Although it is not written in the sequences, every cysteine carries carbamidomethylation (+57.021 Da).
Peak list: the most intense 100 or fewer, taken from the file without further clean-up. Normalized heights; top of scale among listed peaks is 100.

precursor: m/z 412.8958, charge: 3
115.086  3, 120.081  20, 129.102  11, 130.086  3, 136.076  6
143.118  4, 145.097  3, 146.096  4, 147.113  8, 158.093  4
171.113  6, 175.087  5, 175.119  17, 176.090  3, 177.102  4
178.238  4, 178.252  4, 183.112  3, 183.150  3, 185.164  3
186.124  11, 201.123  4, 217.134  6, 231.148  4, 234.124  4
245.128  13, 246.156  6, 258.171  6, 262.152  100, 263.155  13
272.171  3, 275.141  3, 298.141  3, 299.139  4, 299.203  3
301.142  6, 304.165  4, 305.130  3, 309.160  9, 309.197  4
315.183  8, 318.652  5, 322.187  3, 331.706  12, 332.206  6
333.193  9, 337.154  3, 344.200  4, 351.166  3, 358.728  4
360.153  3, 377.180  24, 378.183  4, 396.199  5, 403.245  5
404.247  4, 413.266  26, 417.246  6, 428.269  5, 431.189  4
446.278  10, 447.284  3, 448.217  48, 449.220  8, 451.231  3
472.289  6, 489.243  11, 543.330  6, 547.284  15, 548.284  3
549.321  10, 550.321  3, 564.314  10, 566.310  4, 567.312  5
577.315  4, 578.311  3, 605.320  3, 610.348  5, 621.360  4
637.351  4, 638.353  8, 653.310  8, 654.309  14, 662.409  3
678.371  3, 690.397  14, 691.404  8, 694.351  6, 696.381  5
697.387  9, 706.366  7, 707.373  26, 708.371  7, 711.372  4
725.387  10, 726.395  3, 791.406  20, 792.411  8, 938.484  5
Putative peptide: IGKFPFVAN[Deamidated]SR - 99%
Theoretical neutral mass: 1235.6663 Da
Error: -0.6 ppm
Bonds covered: 9 of 10
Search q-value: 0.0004
Source protein: Dihydrolipoyl dehydrogenase, mitochondrial (dld-1, O17953)
Position in protein: 403-413
Species: Caenorhabditis elegans
Order not shown by the fragments: I1-G2
Marked peaks: 175.119 -> y1 +R, 262.152 -> y2 +S, 377.180 -> y3 +N[Deamidated], 448.217 -> y4 +A, 547.284 -> y5 +V, 694.351 -> y6 +F, 791.406 -> y7 +P, 938.484 -> y8 +F, 171.113 -> b2 +IG, 299.203 -> b3 +K, 446.278 -> b4 +F, 543.330 -> b5 +P, 272.171 -> b5++, 690.397 -> b6 +F, 158.093 -> y1-NH3, 245.128 -> y2-NH3, 360.153 -> y3-NH3, 431.189 -> y4-NH3, 428.269 -> b4-H2O, 143.118 -> a2, 186.124 -> int(GK), 333.193 -> int(GKF), 344.200 -> int(PFV), 120.081 -> F immonium, 263.155 -> y2 isotope, 378.183 -> y3 isotope, 447.284 -> b4 isotope, 449.220 -> y4 isotope, 548.284 -> y5 isotope, 691.404 -> b6 isotope, 792.411 -> y7 isotope

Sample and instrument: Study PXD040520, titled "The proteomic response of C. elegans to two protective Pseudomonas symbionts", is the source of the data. Organism: Caenorhabditis elegans. About 1,500 worms per replicate were lysed with SDS/guanidinium buffer, sonicated with glass beads, reduced, alkylated and digested by SP3. Label-free DDA HCD nanoLC-MS/MS used a 2 h gradient on a 50 cm C18 column with an Orbitrap Fusion Lumos. Sample conditions: material: whole body; genotype: wild type; treatment: Escherichia coli OP50 (control); time: 12 h post L4 (young adult); medium: peptone-free medium plates. Digested with trypsin. Data were collected with HCD fragmentation on Orbitrap Fusion Lumos.